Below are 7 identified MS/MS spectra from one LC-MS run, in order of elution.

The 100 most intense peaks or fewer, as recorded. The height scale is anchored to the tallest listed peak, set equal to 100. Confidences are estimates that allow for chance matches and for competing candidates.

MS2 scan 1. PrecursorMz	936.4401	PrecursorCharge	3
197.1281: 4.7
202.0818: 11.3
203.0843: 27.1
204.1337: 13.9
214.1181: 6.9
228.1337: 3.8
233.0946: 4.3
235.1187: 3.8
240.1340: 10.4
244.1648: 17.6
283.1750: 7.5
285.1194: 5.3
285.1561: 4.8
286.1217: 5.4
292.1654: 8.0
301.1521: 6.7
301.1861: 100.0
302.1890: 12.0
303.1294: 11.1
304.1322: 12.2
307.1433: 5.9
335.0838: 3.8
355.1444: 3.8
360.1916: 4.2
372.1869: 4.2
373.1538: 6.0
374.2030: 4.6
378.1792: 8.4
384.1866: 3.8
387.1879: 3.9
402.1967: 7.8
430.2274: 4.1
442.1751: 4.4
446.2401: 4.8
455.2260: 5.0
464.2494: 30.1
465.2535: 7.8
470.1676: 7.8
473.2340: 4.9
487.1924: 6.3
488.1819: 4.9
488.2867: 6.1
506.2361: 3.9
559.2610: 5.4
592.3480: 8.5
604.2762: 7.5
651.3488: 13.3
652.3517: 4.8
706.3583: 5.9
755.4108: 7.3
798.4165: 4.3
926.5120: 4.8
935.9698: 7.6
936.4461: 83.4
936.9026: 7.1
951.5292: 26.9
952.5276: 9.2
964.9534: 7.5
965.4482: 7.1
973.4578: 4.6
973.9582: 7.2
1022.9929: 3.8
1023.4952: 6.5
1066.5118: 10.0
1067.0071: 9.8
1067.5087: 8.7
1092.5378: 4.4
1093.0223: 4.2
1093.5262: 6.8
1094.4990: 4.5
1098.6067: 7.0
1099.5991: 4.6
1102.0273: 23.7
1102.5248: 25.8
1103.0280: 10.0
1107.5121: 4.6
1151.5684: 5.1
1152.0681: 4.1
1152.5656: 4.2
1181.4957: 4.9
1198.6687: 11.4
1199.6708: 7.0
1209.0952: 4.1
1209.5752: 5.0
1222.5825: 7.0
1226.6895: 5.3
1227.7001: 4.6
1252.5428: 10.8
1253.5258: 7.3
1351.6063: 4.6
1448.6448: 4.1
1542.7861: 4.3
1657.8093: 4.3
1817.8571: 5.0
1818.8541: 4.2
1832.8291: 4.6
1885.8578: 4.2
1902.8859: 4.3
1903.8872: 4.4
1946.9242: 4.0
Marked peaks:
  204.1337 y2+
  301.1861 y3+
  464.2494 y4+
  592.3480 y5+
  755.4108 y6+
  951.5292 y8+
  1098.6067 y9+
  1226.6895 y10+
  1542.7861 y13+
  1657.8093 y14+
  1817.8571 y15+
  973.4578 y16++
  1022.9929 y17++
  1066.5118 y18++
  1102.0273 y19++
  1151.5684 y20++
  203.0843 b2+
  304.1322 b3+
  604.2762 b6+
  283.1750 y3-H2O+
  446.2401 y4-H2O+
  706.3583 y12-NH3++
  964.9534 y16-NH3++
  1093.0223 y19-H2O++
  1093.5262 y19-NH3++
  286.1217 b3-H2O+
  373.1538 b4-H2O+
  487.1924 b5-H2O+
  488.1819 b5-NH3+
  197.1281 internal PV
  202.0818 internal SN
  214.1181 internal NV
  228.1337 internal VQ
  233.0946 internal MT
  285.1194 internal TSN-H2O
  285.1561 internal NVA
  292.1654 internal YK
  301.1521 internal SNV
  303.1294 internal TSN
  360.1916 internal PVY
  372.1869 internal SNVA
  402.1967 internal TSNV
  455.2260 internal YKY
  488.2867 internal PVYK
  651.3488 internal PVYKY
  302.1890 y3+ isotope
  465.2535 y4+ isotope
  652.3517 internal PVYKY isotope
  952.5276 y8+ isotope
  965.4482 y16-NH3++ isotope
  973.9582 y16++ isotope
  1023.4952 y17++ isotope
  1067.0071 y18++ isotope
  1067.5087 y18++ 2nd isotope
  1102.5248 y19++ isotope
  1103.0280 y19++ 2nd isotope
  1152.0681 y20++ isotope
  1152.5656 y20++ 2nd isotope
  1227.7001 y10+ isotope
  1818.8541 y15+ isotope
ID: AMTSNVASVQC(cam)DNSDKFPVYKYPGK via the M+1 peak, fairly confident, 90%
Modified residues: carbamidomethylation on C11
Residues the ladder does not order: A1-M2, S4-N5, N13-D15, P18-V19, G24-K25

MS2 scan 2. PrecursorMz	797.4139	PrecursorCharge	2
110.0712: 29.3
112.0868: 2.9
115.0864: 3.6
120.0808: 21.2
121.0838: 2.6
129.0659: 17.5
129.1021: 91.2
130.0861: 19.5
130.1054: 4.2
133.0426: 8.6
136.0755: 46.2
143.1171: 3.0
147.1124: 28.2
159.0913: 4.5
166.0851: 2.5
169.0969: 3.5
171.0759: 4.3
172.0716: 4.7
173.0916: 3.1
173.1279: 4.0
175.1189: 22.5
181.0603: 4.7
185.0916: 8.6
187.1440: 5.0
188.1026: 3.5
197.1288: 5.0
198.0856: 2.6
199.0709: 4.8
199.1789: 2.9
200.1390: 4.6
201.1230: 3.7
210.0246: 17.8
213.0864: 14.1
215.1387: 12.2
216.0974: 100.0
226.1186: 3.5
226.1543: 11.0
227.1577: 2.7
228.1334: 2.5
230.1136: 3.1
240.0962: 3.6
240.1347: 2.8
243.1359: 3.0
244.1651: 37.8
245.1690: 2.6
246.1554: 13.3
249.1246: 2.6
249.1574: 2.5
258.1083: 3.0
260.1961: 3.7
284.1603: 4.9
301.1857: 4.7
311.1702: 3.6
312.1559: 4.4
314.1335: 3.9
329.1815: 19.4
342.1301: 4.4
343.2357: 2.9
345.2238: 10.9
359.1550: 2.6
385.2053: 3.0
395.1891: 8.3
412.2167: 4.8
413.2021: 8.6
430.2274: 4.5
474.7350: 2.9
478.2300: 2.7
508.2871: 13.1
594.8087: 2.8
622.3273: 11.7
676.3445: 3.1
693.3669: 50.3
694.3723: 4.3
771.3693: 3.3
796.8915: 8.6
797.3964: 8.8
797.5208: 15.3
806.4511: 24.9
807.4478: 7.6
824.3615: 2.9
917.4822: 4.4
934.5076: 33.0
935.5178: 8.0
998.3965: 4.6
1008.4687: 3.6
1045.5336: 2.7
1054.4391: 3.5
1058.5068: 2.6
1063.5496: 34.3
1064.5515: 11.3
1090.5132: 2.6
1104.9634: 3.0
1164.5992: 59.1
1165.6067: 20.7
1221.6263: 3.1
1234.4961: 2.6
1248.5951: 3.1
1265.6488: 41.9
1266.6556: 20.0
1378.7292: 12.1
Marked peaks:
  175.1189 y1+
  246.1554 y2+
  345.2238 y3+
  508.2871 y4+
  622.3273 y5+
  693.3669 y6+
  806.4511 y7+
  934.5076 y8+
  1063.5496 y9+
  1164.5992 y10+
  1265.6488 y11+
  1378.7292 y12+
  216.0974 b2+
  329.1815 b3+
  430.2274 b4+
  676.3445 y6-NH3+
  917.4822 y8-NH3+
  1045.5336 y9-H2O+
  198.0856 b2-H2O+
  199.0709 b2-NH3+
  311.1702 b3-H2O+
  312.1559 b3-NH3+
  412.2167 b4-H2O+
  413.2021 b4-NH3+
  188.1026 a2+
  301.1857 a3+
  187.1440 internal LT-CO
  197.1288 internal LT-H2O
  200.1390 internal NL-CO
  215.1387 internal LT
  228.1334 internal NL
  230.1136 internal EQ-CO
  240.0962 internal EQ-H2O
  258.1083 internal EQ
  359.1550 internal TEQ
  112.0868 immonium R-NH3
  136.0755 immonium Y
  694.3723 y6+ isotope
  807.4478 y7+ isotope
  935.5178 y8+ isotope
  1064.5515 y9+ isotope
  1165.6067 y10+ isotope
  1266.6556 y11+ isotope
ID: TNLTTEQIANYVAR, confident, 99%
Modified residues: none
Residues the ladder does not order: T1-N2

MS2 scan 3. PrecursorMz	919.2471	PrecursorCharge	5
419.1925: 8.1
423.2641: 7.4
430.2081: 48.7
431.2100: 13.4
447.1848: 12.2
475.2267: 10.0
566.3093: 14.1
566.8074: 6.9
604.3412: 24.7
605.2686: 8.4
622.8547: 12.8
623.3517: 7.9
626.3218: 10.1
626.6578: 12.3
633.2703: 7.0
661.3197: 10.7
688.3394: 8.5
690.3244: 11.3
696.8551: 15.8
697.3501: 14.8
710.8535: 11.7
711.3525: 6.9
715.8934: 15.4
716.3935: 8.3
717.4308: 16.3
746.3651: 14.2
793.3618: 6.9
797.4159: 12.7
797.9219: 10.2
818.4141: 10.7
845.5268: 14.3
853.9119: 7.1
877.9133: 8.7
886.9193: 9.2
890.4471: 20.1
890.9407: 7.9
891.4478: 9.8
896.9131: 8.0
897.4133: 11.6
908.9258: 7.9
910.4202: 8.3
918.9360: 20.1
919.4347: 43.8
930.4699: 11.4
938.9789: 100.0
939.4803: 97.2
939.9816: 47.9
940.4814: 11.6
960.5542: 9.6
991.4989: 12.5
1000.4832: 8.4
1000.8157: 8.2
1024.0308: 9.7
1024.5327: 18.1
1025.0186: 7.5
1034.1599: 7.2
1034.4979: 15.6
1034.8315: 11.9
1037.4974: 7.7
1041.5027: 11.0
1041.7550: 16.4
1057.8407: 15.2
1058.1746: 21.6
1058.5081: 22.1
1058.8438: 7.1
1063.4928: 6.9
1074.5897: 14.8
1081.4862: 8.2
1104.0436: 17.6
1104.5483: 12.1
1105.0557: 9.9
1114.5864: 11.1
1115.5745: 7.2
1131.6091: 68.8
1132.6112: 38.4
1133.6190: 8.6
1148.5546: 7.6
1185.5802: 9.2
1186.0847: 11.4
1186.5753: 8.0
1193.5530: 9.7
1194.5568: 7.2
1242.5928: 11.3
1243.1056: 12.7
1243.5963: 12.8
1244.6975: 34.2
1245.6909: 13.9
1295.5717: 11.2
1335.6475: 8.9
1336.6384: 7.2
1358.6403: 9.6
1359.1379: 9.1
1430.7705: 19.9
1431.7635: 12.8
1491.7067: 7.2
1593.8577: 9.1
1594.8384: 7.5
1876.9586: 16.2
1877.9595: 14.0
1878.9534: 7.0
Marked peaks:
  604.3412 y5+
  717.4308 y6+
  845.5268 y7+
  423.2641 y7++
  960.5542 y8+
  1074.5897 y9+
  1131.6091 y10+
  566.3093 y10++
  1244.6975 y11+
  622.8547 y11++
  1430.7705 y12+
  715.8934 y12++
  1593.8577 y13+
  797.4159 y13++
  890.4471 y15++
  1876.9586 y16+
  938.9789 y16++
  626.3218 y16+++
  1024.0308 y18++
  1104.0436 y19++
  1185.5802 y20++
  1242.5928 y21++
  1000.4832 y26+++
  1034.1599 y27+++
  1057.8407 y28+++
  430.2081 b3+
  690.3244 b5+
  818.4141 b6+
  661.3197 b11++
  710.8535 b12++
  746.3651 b13++
  853.9119 b15++
  1114.5864 y10-NH3+
  930.4699 y16-NH3++
  1491.7067 y26-NH3++
  1148.5546 p++++
  447.1848 internal PGEY
  431.2100 b3+ isotope
  566.8074 y10++ isotope
  623.3517 y11++ isotope
  626.6578 y16+++ isotope
  711.3525 b12++ isotope
  716.3935 y12++ isotope
  797.9219 y13++ isotope
  939.4803 y16++ isotope
  939.9816 y16++ 2nd isotope
  940.4814 y16++ 3rd isotope
  1000.8157 y26+++ isotope
  1024.5327 y18++ isotope
  1034.4979 y27+++ isotope
  1034.8315 y27+++ 2nd isotope
  1058.1746 y28+++ isotope
  1058.5081 y28+++ 2nd isotope
  1058.8438 y28+++ 3rd isotope
  1104.5483 y19++ isotope
  1105.0557 y19++ 2nd isotope
  1132.6112 y10+ isotope
  1133.6190 y10+ 2nd isotope
  1186.0847 y20++ isotope
  1245.6909 y11+ isotope
  1431.7635 y12+ isotope
  1877.9595 y16+ isotope
  1878.9534 y16+ 2nd isotope
ID: KWDPYKQGFGNVATNTDGKNYC(cam)GLPGEYWLGNDKISQLTR via the M+1 peak, fairly confident, 85% or another sequence or form, doubtful, 15%
Modified residues: carbamidomethylation on C22
Residues the ladder does not order: K1-D3, P4-Y5, Q7-N11, T16-K19, G23-L24, G26-E27, S36-R40

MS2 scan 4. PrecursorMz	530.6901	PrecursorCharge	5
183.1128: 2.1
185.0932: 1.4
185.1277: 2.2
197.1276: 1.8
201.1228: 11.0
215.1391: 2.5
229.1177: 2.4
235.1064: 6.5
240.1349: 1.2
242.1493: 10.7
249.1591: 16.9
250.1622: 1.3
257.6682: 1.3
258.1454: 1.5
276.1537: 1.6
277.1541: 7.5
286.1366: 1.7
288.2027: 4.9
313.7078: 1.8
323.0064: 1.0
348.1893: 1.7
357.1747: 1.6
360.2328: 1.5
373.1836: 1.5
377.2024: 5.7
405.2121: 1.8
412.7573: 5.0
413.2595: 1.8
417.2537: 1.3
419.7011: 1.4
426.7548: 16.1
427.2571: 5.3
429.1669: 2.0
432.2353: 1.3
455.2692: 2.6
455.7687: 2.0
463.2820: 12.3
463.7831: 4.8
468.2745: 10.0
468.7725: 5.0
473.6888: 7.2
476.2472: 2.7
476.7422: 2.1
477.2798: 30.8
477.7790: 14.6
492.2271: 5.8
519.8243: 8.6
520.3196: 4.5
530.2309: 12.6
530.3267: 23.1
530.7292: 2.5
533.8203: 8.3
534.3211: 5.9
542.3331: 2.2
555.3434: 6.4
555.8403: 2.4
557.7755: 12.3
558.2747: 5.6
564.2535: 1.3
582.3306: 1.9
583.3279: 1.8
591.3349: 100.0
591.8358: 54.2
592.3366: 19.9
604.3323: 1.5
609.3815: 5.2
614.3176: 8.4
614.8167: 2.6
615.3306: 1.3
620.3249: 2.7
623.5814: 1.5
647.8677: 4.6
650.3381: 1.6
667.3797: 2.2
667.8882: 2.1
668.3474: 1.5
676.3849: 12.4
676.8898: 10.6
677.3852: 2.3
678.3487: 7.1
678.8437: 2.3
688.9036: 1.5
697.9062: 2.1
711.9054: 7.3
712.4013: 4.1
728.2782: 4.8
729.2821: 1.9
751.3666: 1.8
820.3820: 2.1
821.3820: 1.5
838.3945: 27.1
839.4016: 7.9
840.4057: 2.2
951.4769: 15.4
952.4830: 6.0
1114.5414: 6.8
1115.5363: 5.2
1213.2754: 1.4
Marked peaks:
  276.1537 y2+
  377.2024 y3+
  492.2271 y4+
  620.3249 y5+
  751.3666 y6+
  838.3945 y7+
  419.7011 y7++
  951.4769 y8+
  476.2472 y8++
  1114.5414 y9+
  557.7755 y9++
  614.3176 y10++
  678.3487 y12++
  313.7078 b5++
  426.7548 b7++
  477.2798 b8++
  533.8203 b9++
  591.3349 b10++
  676.3849 b12++
  711.9054 b13++
  258.1454 y2-H2O+
  820.3820 y7-H2O+
  609.3815 b5-NH3+
  468.2745 b8-H2O++
  582.3306 b10-H2O++
  667.3797 b12-H2O++
  183.1128 internal SI-H2O
  185.1277 internal AL
  197.1276 internal TI-H2O
  201.1228 internal SI
  215.1391 internal TI
  229.1177 internal ID
  242.1493 internal LGA
  249.1591 internal LY-CO
  277.1541 internal LY
  286.1366 internal DLG
  348.1893 internal ALY
  357.1747 internal DLGA
  405.2121 internal GALY
  250.1622 internal LY-CO isotope
  427.2571 b7++ isotope
  468.7725 b8-H2O++ isotope
  477.7790 b8++ isotope
  534.3211 b9++ isotope
  558.2747 y9++ isotope
  591.8358 b10++ isotope
  592.3366 b10++ 2nd isotope
  614.8167 y10++ isotope
  676.8898 b12++ isotope
  677.3852 b12++ 2nd isotope
  712.4013 b13++ isotope
  821.3820 y7-H2O+ isotope
  839.4016 y7+ isotope
  840.4057 y7+ 2nd isotope
  952.4830 y8+ isotope
  1115.5363 y9+ isotope
ID: RSIRLPETIDLGALYLSMKDTEK, confident, 99%
Modified residues: none
Residues the ladder does not order: R1-L5, P6-E7, E22-K23

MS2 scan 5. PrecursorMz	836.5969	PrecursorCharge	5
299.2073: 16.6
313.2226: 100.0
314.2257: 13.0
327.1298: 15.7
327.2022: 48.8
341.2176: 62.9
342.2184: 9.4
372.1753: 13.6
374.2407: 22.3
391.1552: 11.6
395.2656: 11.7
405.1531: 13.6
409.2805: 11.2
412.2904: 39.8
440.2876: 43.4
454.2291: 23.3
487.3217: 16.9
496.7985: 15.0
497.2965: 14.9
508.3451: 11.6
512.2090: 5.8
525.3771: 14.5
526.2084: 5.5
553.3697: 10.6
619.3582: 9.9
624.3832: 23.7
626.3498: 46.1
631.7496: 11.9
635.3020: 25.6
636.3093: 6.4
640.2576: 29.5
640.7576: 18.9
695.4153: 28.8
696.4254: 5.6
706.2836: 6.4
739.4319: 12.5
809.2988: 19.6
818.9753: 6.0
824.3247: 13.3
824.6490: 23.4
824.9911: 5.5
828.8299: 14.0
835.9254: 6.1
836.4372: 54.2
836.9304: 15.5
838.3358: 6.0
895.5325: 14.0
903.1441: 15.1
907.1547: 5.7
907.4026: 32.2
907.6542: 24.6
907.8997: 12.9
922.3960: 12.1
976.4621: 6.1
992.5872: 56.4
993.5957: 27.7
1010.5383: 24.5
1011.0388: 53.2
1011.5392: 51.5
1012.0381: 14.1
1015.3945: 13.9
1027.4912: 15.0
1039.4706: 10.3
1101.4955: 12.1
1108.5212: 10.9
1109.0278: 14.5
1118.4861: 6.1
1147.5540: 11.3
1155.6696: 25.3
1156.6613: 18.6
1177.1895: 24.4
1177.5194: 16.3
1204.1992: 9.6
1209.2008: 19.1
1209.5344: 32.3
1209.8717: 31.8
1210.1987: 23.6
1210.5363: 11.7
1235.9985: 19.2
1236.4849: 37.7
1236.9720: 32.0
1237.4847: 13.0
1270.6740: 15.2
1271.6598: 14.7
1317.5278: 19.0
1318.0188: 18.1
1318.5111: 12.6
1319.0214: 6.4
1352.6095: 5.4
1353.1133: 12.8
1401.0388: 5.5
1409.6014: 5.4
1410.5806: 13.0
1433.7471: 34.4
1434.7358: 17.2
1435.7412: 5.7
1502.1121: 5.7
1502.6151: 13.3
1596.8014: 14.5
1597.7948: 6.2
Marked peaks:
  374.2407 y3+
  487.3217 y4+
  624.3832 y5+
  695.4153 y6+
  895.5325 y8+
  992.5872 y9+
  496.7985 y9++
  1155.6696 y10+
  1270.6740 y11+
  1433.7471 y12+
  1596.8014 y13+
  976.4621 y16++
  1108.5212 y18++
  1352.6095 y22++
  1209.2008 y30+++
  341.2176 b4+
  440.2876 b5+
  553.3697 b6+
  313.2226 a4+
  412.2904 a5+
  525.3771 a6+
  327.1298 internal PND
  327.2022 internal GGIV
  512.2090 internal PNDGQ
  619.3582 internal PSIAHL
  314.2257 a4+ isotope
  342.2184 b4+ isotope
  497.2965 y9++ isotope
  993.5957 y9+ isotope
  1109.0278 y18++ isotope
  1209.5344 y30+++ isotope
  1209.8717 y30+++ 2nd isotope
  1210.1987 y30+++ 3rd isotope
  1353.1133 y22++ isotope
  1597.7948 y13+ isotope
ID: LGGIVLPNDGQC(cam)HLENNMYTMSHYYDYPSIAHLVQK via the M+1 peak, fairly confident, 85% or another sequence or form, doubtful, 15%
Modified residues: carbamidomethylation on C12
Residues the ladder does not order: L1-I4, P7-L14, E15-M18, Y19-T20, M21-H23, S29-I30, V34-K36

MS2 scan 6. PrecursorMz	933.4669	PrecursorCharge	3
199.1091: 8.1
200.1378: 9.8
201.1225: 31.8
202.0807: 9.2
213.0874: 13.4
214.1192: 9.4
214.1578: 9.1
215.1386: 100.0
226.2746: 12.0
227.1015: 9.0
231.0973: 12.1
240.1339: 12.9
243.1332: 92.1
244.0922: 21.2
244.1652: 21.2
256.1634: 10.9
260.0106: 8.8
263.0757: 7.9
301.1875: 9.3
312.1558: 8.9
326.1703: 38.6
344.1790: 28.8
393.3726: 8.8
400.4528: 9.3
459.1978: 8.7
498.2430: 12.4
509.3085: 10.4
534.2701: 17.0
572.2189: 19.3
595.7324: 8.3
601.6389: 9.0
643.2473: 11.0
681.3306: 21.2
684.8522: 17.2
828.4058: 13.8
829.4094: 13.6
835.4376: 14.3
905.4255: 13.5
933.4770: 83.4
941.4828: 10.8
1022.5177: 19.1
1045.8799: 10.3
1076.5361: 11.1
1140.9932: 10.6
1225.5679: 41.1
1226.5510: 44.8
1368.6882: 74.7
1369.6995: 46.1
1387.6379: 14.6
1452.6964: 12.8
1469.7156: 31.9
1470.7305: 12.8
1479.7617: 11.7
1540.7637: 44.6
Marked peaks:
  534.2701 y4+
  681.3306 y5+
  828.4058 y6+
  941.4828 y7+
  1368.6882 y11+
  684.8522 y11++
  1469.7156 y12+
  1540.7637 y13+
  243.1332 b2+
  344.1790 b3+
  1452.6964 y12-NH3+
  326.1703 b3-H2O+
  215.1386 a2+
  201.1225 internal TV
  202.0807 internal NS
  213.0874 internal ET-H2O
  214.1192 internal VN
  231.0973 internal ET
  244.0922 internal NE
  256.1634 internal ALA
  459.1978 internal SWNA
  829.4094 y6+ isotope
  1369.6995 y11+ isotope
  1470.7305 y12+ isotope
ID: IETVNESWNALATPSDKLFFWNSK via the M+1 peak, fairly confident, 90%
Modified residues: none
Residues the ladder does not order: I1-E2, V4-L11, P14-K17, W21-K24

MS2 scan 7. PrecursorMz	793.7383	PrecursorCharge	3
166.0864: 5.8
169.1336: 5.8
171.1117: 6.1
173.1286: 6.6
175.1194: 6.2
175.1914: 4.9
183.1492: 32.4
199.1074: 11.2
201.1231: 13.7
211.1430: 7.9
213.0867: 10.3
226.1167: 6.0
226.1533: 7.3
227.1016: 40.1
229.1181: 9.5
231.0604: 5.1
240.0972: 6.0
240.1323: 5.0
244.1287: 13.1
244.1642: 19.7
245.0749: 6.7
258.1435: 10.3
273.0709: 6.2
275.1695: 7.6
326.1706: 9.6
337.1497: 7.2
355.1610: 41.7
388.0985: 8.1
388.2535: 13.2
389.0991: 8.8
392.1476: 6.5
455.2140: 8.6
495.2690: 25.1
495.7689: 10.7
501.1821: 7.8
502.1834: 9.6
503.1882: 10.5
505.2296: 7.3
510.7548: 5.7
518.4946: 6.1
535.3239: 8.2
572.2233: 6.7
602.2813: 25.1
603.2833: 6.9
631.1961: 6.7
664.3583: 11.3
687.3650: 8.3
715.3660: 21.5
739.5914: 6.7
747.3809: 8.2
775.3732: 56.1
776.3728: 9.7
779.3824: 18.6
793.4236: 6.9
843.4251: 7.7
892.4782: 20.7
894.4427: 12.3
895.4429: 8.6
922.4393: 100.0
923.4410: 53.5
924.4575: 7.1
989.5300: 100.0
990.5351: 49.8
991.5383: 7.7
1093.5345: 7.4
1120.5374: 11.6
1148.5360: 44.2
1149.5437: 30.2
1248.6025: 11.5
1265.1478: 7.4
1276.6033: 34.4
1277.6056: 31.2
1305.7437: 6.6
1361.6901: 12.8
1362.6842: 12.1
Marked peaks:
  275.1695 y2+
  388.2535 y3+
  535.3239 y4+
  664.3583 y5+
  892.4782 y7+
  989.5300 y8+
  495.2690 y8++
  775.3732 b6+
  922.4393 b7+
  1148.5360 b9+
  1276.6033 b10+
  258.1435 y2-NH3+
  747.3809 a6+
  894.4427 a7+
  1120.5374 a9+
  1248.6025 a10+
  183.1492 internal LP-CO
  199.1074 internal PE-CO
  201.1231 internal LD-CO
  211.1430 internal LP
  227.1016 internal PE
  229.1181 internal LD
  245.0749 internal DE
  326.1706 internal PLD
  337.1497 internal PEQ-H2O
  355.1610 internal PEQ
  392.1476 internal DEF
  455.2140 internal PLDE
  505.2296 internal LDEF
  602.2813 internal PLDEF
  715.3660 internal PLDEFL
  495.7689 y8++ isotope
  603.2833 internal PLDEF isotope
  776.3728 b6+ isotope
  895.4429 a7+ isotope
  923.4410 b7+ isotope
  990.5351 y8+ isotope
  991.5383 y8+ 2nd isotope
  1149.5437 b9+ isotope
  1277.6056 b10+ isotope
ID: INDRFEFPEQLPLDEFLQK via the M+1 peak, fairly confident, 90%
Modified residues: none
Residues the ladder does not order: I1-E6, P8-E9, L13-D14, Q18-K19

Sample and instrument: The sample was obtained from Homo sapiens. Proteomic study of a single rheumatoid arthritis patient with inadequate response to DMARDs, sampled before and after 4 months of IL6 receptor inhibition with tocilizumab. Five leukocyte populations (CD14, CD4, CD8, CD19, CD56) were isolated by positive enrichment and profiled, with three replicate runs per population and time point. Experimental condition: clinical group: rheumatoid arthritis; material: CD8+ T cells; method: LC-MS/MS Q Exactive. Proteins were cut into peptides with trypsin. Peptide fragmentation: HCD.